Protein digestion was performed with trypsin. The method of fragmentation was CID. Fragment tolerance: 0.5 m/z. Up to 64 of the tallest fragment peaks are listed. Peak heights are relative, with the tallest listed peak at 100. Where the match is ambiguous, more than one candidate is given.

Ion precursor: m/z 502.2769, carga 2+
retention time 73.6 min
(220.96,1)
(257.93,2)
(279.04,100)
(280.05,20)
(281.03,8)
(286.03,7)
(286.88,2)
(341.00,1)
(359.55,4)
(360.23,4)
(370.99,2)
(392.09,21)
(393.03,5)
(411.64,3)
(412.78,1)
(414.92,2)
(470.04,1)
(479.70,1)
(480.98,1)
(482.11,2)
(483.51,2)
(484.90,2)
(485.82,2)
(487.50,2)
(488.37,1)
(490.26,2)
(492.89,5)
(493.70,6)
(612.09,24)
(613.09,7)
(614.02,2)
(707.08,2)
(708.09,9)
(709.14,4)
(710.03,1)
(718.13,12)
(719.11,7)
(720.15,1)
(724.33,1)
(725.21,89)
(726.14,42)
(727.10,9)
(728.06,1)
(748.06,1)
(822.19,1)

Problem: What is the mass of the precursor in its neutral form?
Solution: M = (m/z − 1.00728) × 2 = 1002.539 Da.

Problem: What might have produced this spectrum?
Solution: AALDQLLPY (secure)

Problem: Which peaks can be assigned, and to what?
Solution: 279.04 [y2+]; 392.09 [y3+]; 393.03 [y3+ isotope]; 482.11 [b5-NH3+]; 612.09 [b6+]; 613.09 [b6+ isotope]; 707.08 [b7-H2O+]; 708.09 [b7-NH3+]; 709.14 [b7-NH3+ isotope]; 725.21 [b7+]; 726.14 [b7+ isotope]

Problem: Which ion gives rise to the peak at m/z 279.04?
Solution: m/z 279.04 is identified as y2+, representing the last 2 residues (PY), charge 1+.

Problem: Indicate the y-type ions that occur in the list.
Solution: y2 and y3.

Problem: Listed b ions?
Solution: b6 and b7.

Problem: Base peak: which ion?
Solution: m/z 279.04 is y2+: the last 2 residues (PY), charge 1+.